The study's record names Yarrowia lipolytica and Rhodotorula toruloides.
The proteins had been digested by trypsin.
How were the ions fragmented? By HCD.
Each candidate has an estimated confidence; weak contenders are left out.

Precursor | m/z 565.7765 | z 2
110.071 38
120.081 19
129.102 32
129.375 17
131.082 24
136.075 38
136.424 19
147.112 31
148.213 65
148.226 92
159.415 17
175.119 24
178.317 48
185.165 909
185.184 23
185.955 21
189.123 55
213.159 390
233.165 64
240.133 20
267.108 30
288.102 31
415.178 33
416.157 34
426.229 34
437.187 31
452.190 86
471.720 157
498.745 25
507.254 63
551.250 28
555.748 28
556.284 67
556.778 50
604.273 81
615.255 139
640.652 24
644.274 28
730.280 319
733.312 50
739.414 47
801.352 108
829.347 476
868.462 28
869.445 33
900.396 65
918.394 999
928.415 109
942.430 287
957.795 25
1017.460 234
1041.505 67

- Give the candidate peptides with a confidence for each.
  1) IVGQEHYDVA | very high, 99%

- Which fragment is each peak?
  - 189.123: y2
- 604.273: y5
- 733.312: y6
- 918.394: y8
- 1017.460: y9
- 213.159: b2
- 942.430: b8
- 471.720: b8 2+
- 1041.505: b9
- 185.165: a2
- 556.778: precursor-H2O 2+
- 267.108: EH internal
- 416.157: HYD internal
- 452.190: GQEH internal
- 110.071: imm H
- 136.075: imm Y